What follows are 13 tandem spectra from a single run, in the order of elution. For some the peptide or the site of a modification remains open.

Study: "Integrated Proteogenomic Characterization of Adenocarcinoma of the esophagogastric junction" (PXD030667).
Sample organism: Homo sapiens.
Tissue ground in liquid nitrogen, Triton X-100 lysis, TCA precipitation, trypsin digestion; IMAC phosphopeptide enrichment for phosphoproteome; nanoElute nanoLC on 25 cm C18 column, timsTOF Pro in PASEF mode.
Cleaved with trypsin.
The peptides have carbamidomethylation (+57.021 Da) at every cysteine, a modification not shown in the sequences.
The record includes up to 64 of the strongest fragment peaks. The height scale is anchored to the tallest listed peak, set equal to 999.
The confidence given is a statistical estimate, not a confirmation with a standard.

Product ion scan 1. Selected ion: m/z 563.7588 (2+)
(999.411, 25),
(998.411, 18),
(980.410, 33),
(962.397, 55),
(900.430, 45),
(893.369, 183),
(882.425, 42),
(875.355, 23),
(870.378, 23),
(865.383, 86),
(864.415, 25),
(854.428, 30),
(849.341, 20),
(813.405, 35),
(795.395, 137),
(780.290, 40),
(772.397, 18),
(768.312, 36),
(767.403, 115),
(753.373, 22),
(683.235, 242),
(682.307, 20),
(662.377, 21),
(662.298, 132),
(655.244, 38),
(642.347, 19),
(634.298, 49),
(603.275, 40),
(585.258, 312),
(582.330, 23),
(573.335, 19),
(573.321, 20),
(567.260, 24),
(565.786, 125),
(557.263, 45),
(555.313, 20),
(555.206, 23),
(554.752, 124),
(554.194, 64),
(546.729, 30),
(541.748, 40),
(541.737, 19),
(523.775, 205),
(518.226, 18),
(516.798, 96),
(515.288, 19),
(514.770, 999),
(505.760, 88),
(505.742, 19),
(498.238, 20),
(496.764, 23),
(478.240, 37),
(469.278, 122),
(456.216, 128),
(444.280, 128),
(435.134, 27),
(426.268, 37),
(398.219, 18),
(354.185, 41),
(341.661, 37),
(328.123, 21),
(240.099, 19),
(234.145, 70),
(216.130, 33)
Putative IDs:
1) TRES(ph)EPLSK (fairly confident)
2) T(ph)RESEPLSK (doubtful)
These differ only in where the modification sits.
Modifications: phosphorylation on S4; Molecular formula: C43H76N13O20P; Source protein: Monocarboxylate transporter 2 (SLC16A7, O60669); Location: 445-453; Organism: Homo sapiens; Neutral mass: 1125.503 Da
Identified fragments under the best match: 234.145 y(2); 444.280 y(4); 573.321 y(5); 554.194 b(4); 683.235 b(5); 780.290 b(6); 893.369 b(7); 980.410 b(8); 216.130 y(2)-H2O; 426.268 y(4)-H2O; 555.313 y(5)-H2O; 642.347 y(6)-H3PO4; 456.216 b(4)-H3PO4; 585.258 b(5)-H3PO4; 682.307 b(6)-H3PO4; 341.661 b(6)-H3PO4++; 795.395 b(7)-H3PO4; 875.355 b(7)-H2O; 882.425 b(8)-H3PO4; 962.397 b(8)-H2O; 655.244 a(5); 865.383 a(7); 514.770 prec-H3PO4++; 554.752 prec-H2O++

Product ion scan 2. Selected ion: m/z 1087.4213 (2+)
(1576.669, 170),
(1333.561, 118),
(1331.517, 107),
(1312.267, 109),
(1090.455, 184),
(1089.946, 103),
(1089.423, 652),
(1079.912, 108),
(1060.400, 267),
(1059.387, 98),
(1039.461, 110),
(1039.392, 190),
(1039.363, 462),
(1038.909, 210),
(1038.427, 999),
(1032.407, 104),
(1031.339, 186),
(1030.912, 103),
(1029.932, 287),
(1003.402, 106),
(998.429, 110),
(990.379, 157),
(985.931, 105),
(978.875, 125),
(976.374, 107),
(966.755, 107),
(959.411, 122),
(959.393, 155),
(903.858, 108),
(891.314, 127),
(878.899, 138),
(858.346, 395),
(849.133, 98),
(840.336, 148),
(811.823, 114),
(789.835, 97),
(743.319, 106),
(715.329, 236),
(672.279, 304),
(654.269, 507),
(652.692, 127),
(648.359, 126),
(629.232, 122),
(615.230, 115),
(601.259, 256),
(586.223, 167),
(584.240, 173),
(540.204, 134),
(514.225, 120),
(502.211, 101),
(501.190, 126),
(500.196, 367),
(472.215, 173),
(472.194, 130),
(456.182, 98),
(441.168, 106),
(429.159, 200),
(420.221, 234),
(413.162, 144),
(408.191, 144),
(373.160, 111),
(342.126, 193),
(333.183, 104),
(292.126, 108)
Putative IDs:
1) SPDEATAADQES(ph)EDDLSASR (leaning)
2) SPDEATAADQESEDDLS(ph)ASR (doubtful)
These differ only in where the modification sits.
Source protein: FERM, ARHGEF and pleckstrin domain-containing protein 1 (FARP1, Q9Y4F1); Location: 878-897; Organism: Homo sapiens; Neutral mass: 2172.828 Da
Identified fragments under the best match: 333.183 y(3); 420.221 y(4); 1059.387 y(9); 429.159 b(4); 500.196 b(5); 672.279 b(7); 743.319 b(8); 858.346 b(9); 1090.455 y(10)-H3PO4; 1333.561 y(12)-H3PO4; 1576.669 y(15)-H3PO4; 654.269 b(7)-H2O; 840.336 b(9)-H2O; 1038.427 prec-H3PO4++; 342.126 internal-PDE; 413.162 internal-PDEA

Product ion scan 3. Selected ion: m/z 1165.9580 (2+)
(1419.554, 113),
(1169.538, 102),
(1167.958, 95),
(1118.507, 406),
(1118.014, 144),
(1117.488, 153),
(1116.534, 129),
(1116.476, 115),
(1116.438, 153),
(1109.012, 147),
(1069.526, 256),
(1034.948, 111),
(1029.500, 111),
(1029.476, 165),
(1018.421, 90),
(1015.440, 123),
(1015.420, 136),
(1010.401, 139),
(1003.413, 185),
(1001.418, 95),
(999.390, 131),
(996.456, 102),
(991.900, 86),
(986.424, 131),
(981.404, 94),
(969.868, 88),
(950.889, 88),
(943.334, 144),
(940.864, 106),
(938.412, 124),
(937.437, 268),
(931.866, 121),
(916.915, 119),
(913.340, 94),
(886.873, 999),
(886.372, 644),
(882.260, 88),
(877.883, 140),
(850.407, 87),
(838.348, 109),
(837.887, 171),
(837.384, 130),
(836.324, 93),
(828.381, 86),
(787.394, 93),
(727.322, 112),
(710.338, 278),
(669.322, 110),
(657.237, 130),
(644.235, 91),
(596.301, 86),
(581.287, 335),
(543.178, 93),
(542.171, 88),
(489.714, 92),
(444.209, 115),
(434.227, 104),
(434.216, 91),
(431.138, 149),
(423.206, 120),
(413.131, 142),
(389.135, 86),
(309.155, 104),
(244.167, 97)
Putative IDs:
1) EDGEEPPGTSQTS(ph)PEEFTDAK (leaning)
2) EDGEEPPGTSQT(ph)SPEEFTDAK (doubtful)
These differ only in where the modification sits.
Source protein: U3 small nucleolar RNA-associated protein 25 homolog (UTP25, Q68CQ4); Location: 141-161; Organism: Homo sapiens; Neutral mass: 2329.901 Da
Identified fragments under the best match: 434.227 y(4); 581.287 y(5); 710.338 y(6); 1419.554 y(12); 886.372 y(16)++; 950.889 y(17)++; 1015.420 y(18)++; 431.138 b(4); 657.237 b(6); 999.390 b(10); 837.384 y(16)-H3PO4++; 413.131 b(4)-H2O; 542.171 b(5)-H2O; 837.887 y(16)-H3PO4++ isotope; 886.873 y(16)++ isotope

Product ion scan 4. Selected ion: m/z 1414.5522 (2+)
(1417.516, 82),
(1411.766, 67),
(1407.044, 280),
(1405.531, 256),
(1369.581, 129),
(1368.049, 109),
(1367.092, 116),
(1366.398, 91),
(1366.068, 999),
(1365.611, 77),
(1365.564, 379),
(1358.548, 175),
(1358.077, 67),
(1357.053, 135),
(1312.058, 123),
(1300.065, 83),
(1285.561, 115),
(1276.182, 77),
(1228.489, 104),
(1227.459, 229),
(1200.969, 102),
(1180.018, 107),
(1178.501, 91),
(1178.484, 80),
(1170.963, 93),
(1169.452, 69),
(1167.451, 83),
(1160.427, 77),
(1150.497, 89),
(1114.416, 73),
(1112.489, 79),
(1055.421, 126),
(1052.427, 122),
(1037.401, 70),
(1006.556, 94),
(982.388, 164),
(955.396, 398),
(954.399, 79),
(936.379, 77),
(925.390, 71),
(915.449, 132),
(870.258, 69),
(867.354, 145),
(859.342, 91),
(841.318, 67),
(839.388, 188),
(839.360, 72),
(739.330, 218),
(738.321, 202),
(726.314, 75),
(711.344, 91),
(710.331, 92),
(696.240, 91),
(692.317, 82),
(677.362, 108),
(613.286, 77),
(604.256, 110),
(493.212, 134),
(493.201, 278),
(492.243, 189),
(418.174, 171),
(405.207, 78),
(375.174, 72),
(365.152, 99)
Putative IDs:
1) CTLPEHESPSQDIS(ph)DACEAESTER (tentative)
2) CTLPEHESPS(ph)QDISDACEAESTER (doubtful)
3) CTLPEHES(ph)PSQDISDACEAESTER (doubtful)
These differ only in where the modification sits.
Source protein: Leucine-rich repeat flightless-interacting protein 1 (LRRFIP1, Q32MZ4); Location: 726-749; Organism: Homo sapiens; Neutral mass: 2827.090 Da
Identified fragments under the best match: 405.207 y(3); 492.243 y(4); 692.317 y(6); 1052.427 y(9); 1167.451 y(10); 1114.416 y(19)++; 1227.459 y(21)++; 375.174 b(3); 738.321 b(6); 867.354 b(7); 954.399 b(8); 604.256 y(5)-NH3; 1037.401 y(18)-NH3++; 1178.484 y(21)-H3PO4++; 1285.561 y(23)-H3PO4++; 936.379 b(8)-H2O; 739.330 b(13)-NH3++; 955.396 b(17)-H3PO4++; 1055.421 b(19)-H3PO4++; 1160.427 b(20)-NH3++; 1365.564 prec-H3PO4++; 1405.531 prec-H2O++; 493.201 internal-PEHE; 1366.068 prec-H3PO4++ isotope

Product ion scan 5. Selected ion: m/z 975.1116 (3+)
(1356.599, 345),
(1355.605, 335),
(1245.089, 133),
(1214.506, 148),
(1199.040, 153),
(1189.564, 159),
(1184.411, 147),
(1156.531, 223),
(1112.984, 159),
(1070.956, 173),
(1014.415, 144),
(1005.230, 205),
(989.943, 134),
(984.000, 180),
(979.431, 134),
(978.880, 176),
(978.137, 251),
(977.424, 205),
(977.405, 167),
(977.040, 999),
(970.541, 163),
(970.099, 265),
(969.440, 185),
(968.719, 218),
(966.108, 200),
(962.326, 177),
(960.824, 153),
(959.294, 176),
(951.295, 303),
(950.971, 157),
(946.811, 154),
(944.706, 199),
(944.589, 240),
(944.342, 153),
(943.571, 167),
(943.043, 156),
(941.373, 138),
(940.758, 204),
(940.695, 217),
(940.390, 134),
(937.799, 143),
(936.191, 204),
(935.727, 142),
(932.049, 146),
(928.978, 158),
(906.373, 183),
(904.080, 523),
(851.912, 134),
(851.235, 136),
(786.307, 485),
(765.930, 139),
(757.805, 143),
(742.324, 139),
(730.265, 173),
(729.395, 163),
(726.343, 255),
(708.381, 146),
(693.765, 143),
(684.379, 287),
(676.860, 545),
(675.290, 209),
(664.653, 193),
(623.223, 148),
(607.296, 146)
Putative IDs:
1) NVPESSPHS(ph)PCEGLPSEAALTPRPEGK (doubtful)
2) NVPESS(ph)PHSPCEGLPSEAALTPRPEGK (doubtful)
These differ only in where the modification sits.
Neutral mass: 2922.313 Da
Identified fragments under the best match: 676.860 y(13)++; 1199.040 y(22)++; 1355.605 y(25)++; 904.080 y(25)+++; 786.307 b(14)++; 969.440 prec-NH3+++

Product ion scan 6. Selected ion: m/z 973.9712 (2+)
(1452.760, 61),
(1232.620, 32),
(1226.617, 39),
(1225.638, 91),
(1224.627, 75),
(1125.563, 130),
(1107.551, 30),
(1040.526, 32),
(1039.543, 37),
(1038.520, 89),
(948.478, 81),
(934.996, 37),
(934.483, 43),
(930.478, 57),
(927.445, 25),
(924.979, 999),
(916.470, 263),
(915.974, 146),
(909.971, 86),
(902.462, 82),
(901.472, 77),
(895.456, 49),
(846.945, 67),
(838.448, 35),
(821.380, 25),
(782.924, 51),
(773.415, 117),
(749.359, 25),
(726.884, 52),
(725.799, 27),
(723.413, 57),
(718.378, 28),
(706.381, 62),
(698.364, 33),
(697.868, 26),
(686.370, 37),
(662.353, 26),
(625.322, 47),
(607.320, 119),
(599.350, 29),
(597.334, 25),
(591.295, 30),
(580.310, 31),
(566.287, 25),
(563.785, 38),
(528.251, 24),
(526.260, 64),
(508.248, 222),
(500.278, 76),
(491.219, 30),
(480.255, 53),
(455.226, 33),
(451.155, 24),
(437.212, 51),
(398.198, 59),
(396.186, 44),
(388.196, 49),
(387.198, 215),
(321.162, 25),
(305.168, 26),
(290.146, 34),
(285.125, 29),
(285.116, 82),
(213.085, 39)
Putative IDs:
1) S(ph)SQIGAVVSHQSSVIPDR (tentative)
2) SS(ph)QIGAVVSHQSSVIPDR (tentative)
These differ only in where the modification sits.
Source protein: Pyridoxine-5'-phosphate oxidase (PNPO, Q9NVS9); Location: 164-181; Organism: Homo sapiens; Neutral mass: 1945.928 Da
Identified fragments under the best match: 290.146 y(2); 387.198 y(3); 500.278 y(4); 599.350 y(5); 773.415 y(7); 901.472 y(8); 1038.520 y(9); 1125.563 y(10); 1224.627 y(11); 662.353 y(12)++; 697.868 y(13)++; 782.924 y(15)++; 846.945 y(16)++; 1107.551 y(10)-H2O; 838.448 y(16)-NH3++; 285.116 b(3)-H3PO4; 398.198 b(4)-H3PO4; 455.226 b(5)-H3PO4; 526.260 b(6)-H3PO4; 625.322 b(7)-H3PO4; 948.478 b(10)-H3PO4; 924.979 prec-H3PO4++; 213.085 internal-PD; 698.364 y(13)++ isotope; 1225.638 y(11) isotope

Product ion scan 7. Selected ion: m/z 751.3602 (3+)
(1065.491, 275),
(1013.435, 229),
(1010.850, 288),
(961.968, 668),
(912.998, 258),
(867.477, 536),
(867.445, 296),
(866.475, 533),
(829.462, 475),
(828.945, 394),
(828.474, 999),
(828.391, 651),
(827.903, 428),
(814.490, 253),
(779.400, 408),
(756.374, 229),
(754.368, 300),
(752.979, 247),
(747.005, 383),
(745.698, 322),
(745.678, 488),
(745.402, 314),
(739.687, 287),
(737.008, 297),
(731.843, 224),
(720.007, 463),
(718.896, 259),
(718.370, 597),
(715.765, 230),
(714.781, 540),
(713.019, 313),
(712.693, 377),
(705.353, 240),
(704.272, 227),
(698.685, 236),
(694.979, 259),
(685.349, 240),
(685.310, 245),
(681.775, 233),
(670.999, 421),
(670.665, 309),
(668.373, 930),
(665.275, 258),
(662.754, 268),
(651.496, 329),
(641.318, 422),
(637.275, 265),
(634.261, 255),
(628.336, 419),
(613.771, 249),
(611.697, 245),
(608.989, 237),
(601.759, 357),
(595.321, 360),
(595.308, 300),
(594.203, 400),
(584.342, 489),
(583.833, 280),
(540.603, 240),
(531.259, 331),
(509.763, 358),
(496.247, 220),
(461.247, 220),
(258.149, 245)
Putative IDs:
1) GSLAEAVGSPPPAAT(ph)PTPTPPTR (tentative)
2) GSLAEAVGS(ph)PPPAATPTPTPPTR (doubtful)
These differ only in where the modification sits.
Neutral mass: 2251.059 Da
Identified fragments under the best match: 668.373 y(6); 866.475 y(8); 258.149 b(3); 628.336 b(7); 685.349 b(8); 754.368 b(9)-H2O; 745.698 prec-NH3+++; 867.477 y(8) isotope

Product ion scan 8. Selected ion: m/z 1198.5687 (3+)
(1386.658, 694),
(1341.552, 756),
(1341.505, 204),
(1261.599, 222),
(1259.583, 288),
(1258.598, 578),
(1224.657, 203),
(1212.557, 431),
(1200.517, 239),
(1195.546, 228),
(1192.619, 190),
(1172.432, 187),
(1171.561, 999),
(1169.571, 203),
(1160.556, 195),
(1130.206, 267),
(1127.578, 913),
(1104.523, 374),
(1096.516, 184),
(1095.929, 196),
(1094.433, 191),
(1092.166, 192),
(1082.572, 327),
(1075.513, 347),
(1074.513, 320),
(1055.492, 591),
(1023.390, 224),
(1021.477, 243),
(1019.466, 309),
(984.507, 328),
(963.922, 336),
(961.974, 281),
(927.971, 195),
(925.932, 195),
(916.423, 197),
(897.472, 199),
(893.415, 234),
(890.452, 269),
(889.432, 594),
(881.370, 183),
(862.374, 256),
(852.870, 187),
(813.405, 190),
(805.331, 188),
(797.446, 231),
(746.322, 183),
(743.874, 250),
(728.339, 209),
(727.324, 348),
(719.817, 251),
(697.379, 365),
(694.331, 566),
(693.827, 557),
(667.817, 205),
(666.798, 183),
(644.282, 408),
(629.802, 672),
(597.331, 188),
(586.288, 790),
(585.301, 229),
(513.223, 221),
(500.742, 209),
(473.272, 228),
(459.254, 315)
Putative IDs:
1) S(ph)TPSTSTTPTATQPTSLGQLAVQSPGQSNQTTNPK (doubtful)
2) STPSTS(ph)TTPTATQPTSLGQLAVQSPGQSNQTTNPK (doubtful)
3) ST(ph)PSTSTTPTATQPTSLGQLAVQSPGQSNQTTNPK (doubtful)
4) STPSTSTT(ph)PTATQPTSLGQLAVQSPGQSNQTTNPK (doubtful)
These differ only in where the modification sits.
Neutral mass: 3592.684 Da
Identified fragments under the best match: 459.254 y(4); 889.432 y(8); 1074.513 y(10); 1171.561 y(11); 586.288 y(11)++; 1258.598 y(12); 629.802 y(12)++; 1386.658 y(13); 693.827 y(13)++; 927.971 y(18)++; 984.507 y(19)++; 1341.552 b(13); 500.742 y(9)-NH3++; 890.452 y(17)-H2O++; 644.282 b(7)-H3PO4; 1023.390 b(10)-H2O; 1094.433 b(11)-H2O; 694.331 y(13)++ isotope; 1075.513 y(10) isotope

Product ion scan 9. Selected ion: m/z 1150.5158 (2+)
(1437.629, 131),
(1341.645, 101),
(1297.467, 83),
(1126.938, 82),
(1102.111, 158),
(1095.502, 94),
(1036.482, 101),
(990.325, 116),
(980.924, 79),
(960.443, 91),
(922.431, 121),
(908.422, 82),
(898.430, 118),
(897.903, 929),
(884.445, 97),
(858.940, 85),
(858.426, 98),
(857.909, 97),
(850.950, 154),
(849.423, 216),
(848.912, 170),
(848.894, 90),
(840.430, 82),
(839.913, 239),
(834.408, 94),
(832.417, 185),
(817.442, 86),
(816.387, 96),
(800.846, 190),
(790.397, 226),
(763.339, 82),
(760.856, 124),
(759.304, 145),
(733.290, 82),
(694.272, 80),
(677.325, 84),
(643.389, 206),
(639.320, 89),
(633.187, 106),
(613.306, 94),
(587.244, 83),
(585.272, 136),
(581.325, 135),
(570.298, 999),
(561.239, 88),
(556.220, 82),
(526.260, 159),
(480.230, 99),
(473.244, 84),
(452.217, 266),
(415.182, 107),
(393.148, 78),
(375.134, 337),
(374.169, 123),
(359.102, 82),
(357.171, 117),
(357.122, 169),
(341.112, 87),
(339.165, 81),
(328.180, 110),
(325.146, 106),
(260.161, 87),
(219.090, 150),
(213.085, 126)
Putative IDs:
1) SMSSIPPYPASSLASSS(ph)PPGSGR (leaning)
2) SMSSIPPYPASSLAS(ph)SSPPGSGR (doubtful)
These differ only in where the modification sits.
Neutral mass: 2299.017 Da
Identified fragments under the best match: 473.244 y(5); 570.298 y(6); 1437.629 y(15); 800.846 y(16)++; 897.903 y(18)++; 393.148 b(4); 960.443 b(9); 639.320 y(7)-H3PO4; 848.912 y(18)-H3PO4++; 375.134 b(4)-H2O; 585.272 b(6)-H2O; 339.165 internal-PPGS; 526.260 internal-PPYPA

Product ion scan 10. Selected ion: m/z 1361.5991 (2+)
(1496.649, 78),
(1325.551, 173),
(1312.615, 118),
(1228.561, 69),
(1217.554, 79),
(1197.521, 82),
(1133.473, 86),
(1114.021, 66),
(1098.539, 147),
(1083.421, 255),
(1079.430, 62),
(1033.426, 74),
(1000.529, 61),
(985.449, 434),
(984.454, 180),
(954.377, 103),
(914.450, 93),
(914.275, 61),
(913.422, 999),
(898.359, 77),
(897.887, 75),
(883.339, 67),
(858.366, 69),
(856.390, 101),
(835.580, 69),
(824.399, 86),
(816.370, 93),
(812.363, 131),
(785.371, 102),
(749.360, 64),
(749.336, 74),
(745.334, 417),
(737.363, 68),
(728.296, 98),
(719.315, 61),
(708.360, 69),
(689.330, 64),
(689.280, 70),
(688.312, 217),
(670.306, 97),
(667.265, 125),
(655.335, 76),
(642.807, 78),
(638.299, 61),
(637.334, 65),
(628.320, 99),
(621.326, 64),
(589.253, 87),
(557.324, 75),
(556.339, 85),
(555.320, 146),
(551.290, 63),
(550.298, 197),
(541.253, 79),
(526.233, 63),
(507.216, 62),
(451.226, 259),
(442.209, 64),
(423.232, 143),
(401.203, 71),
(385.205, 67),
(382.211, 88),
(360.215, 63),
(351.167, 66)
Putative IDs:
1) KES(ph)LESEAELEGLQDAPAGPQVSEE (fairly confident)
2) KESLES(ph)EAELEGLQDAPAGPQVSEE (doubtful)
These differ only in where the modification sits.
Modifications: phosphorylation on S3; Molecular formula: C110H177N28O50P; Source protein: Ankyrin repeat and MYND domain-containing protein 2 (ANKMY2, Q8IV38); Location: 417-441; Organism: Homo sapiens; Neutral mass: 2721.184 Da
Identified fragments under the best match: 688.312 y(6); 745.334 y(7); 816.370 y(8); 913.422 y(9); 984.454 y(10); 667.265 b(5); 883.339 b(7); 954.377 b(8); 1083.421 b(9); 1325.551 b(11); 812.363 b(14)++; 670.306 y(6)-H2O; 785.371 b(7)-H3PO4; 985.449 b(9)-H3PO4; 1312.615 prec-H3PO4++; 451.226 internal-PAGPQ; 550.298 internal-PAGPQV

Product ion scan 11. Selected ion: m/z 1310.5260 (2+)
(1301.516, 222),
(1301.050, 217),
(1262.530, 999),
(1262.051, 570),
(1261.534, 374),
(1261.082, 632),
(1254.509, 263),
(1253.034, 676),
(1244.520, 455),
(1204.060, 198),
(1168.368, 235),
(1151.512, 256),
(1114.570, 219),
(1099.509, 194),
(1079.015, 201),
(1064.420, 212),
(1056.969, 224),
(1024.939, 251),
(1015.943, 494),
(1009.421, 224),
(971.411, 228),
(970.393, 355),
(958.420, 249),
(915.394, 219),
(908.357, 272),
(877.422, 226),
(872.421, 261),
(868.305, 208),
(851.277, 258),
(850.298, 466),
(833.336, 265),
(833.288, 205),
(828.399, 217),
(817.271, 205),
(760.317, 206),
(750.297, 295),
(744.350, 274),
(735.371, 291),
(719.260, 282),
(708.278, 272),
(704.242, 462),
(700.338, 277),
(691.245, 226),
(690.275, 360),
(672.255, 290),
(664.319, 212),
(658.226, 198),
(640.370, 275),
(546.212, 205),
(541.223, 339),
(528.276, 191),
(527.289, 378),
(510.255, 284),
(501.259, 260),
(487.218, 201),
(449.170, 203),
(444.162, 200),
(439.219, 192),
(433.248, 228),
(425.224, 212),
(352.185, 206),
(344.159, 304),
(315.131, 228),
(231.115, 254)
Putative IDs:
1) DEFTNTCPADQEIEHAYS(ph)DVAK (fairly confident)
Modifications: phosphorylation on S18; Molecular formula: C107H159N28O45PS; Source protein: Chloride intracellular channel protein 6 (CLIC6, Q96NY7); Location: 680-701; Organism: Homo sapiens; Neutral mass: 2619.037 Da
Identified fragments: 833.336 y(7); 970.393 y(8); 1064.420 y(18)++; 708.278 b(6); 868.305 b(7); 501.259 y(5)-H3PO4; 664.319 y(6)-H3PO4; 872.421 y(8)-H3PO4; 958.420 y(17)-H3PO4++; 691.245 b(6)-NH3; 850.298 b(7)-H2O; 851.277 b(7)-NH3; 1261.534 prec-H3PO4++; 1301.516 prec-H2O++; 541.223 internal-PADQE

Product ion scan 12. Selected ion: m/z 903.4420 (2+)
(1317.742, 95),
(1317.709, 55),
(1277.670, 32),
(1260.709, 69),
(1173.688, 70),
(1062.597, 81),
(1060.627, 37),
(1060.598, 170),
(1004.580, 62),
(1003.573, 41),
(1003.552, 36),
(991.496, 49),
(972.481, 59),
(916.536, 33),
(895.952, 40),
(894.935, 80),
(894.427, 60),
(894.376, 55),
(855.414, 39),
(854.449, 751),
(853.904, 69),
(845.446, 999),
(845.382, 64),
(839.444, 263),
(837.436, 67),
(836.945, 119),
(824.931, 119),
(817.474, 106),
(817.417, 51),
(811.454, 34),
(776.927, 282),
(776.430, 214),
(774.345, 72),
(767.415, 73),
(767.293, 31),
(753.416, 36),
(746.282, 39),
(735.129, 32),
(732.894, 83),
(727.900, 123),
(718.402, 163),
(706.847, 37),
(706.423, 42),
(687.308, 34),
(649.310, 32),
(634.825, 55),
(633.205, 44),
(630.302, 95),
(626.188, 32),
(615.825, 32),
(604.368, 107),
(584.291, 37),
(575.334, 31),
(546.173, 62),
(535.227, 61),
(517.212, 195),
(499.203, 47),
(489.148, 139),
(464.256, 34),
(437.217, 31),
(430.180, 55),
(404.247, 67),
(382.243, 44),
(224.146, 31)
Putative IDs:
1) SS(ph)PHGSLGSVVNSLSGLK (tentative)
2) S(ph)SPHGSLGSVVNSLSGLK (tentative)
These differ only in where the modification sits.
Source protein: DENN domain-containing protein 4C (DENND4C, Q5VZ89); Location: 1332-1349; Organism: Homo sapiens; Neutral mass: 1804.869 Da
Identified fragments under the best match: 404.247 y(4); 604.368 y(6); 718.402 y(7); 817.474 y(8); 916.536 y(9); 1003.573 y(10); 1060.598 y(11); 1173.688 y(12); 1260.709 y(13); 1317.742 y(14); 727.900 y(15)++; 776.430 y(16)++; 489.148 b(4); 546.173 b(5); 633.205 b(6); 746.282 b(7); 767.415 y(16)-H2O++; 535.227 b(6)-H3PO4; 854.449 prec-H3PO4++; 894.427 prec-H2O++; 894.935 prec-NH3++; 776.927 y(16)++ isotope

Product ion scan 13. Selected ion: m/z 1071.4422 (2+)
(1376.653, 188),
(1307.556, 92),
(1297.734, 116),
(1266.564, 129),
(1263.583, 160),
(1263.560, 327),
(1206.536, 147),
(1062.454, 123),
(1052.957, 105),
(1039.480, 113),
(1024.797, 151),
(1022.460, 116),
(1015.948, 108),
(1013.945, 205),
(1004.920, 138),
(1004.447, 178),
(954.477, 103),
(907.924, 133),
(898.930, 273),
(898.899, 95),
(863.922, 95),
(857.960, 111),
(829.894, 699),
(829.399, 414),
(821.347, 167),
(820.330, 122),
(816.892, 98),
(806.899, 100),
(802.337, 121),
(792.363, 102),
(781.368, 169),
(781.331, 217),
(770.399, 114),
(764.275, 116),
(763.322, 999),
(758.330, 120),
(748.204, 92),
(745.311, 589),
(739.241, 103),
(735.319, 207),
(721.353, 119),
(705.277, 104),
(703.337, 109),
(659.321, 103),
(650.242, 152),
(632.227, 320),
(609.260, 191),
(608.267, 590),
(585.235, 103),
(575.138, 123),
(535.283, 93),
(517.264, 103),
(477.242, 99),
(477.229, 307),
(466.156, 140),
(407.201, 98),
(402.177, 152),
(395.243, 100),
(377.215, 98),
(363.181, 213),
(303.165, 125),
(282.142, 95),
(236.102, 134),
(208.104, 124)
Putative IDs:
1) DDSS(ph)PPSLGPDCLIMNSEK (fairly confident)
2) DDS(ph)SPPSLGPDCLIMNSEK (doubtful)
These differ only in where the modification sits.
Modifications: phosphorylation on S4; Molecular formula: C84H137N22O37PS2; Source protein: PR domain zinc finger protein 2 (PRDM2, Q13029); Location: 444-462; Organism: Homo sapiens; Neutral mass: 2140.870 Da
Identified fragments under the best match: 363.181 y(3); 477.229 y(4); 608.267 y(5); 721.353 y(6); 1206.536 y(10); 1263.560 y(11); 1376.653 y(12); 829.399 y(15)++; 703.337 y(6)-H2O; 863.922 y(16)-H3PO4++; 1004.920 y(18)-H2O++; 781.331 b(8)-H3PO4; 1022.460 prec-H3PO4++; 282.142 internal-PPS; 829.894 y(15)++ isotope